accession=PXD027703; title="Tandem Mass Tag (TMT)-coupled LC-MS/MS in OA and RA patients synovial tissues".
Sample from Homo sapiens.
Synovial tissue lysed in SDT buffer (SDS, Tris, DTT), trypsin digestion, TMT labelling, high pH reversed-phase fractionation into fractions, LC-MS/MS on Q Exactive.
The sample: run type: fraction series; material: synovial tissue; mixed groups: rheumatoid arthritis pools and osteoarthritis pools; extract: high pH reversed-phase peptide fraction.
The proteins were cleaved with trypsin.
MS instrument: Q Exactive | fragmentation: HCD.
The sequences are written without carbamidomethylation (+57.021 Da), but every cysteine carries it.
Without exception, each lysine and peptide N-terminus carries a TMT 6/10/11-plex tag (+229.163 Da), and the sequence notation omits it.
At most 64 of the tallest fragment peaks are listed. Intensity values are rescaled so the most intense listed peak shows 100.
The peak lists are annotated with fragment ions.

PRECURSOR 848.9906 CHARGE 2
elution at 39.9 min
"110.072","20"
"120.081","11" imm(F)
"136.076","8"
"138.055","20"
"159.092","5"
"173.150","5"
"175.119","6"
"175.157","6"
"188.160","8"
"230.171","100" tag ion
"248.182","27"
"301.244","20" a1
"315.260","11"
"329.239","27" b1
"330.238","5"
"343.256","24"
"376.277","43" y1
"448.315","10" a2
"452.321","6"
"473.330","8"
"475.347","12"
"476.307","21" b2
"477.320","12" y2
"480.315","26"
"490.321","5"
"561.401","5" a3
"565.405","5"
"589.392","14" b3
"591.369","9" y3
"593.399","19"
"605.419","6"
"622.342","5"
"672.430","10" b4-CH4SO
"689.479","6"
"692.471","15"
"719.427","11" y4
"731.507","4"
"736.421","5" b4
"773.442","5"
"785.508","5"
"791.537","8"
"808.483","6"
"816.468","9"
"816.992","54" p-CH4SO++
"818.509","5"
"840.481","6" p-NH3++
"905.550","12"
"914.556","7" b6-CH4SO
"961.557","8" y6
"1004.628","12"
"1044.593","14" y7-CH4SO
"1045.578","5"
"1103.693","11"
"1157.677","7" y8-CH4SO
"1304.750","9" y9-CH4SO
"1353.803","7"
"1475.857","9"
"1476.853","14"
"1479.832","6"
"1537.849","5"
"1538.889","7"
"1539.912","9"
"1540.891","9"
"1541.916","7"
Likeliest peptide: VFLM[+15.9949]IEQNTK (secure)
Modified residues: oxidation on M4
Elemental formula: C71[13C]8H131N15[15N]2O21S
Calculated monoisotopic mass: 1695.9635 Da
Error: +1.8 ppm
Share of listed intensity explained: 49%
Measured neutral mass: 1695.967 Da
Peptide ends: one end was not made by the enzyme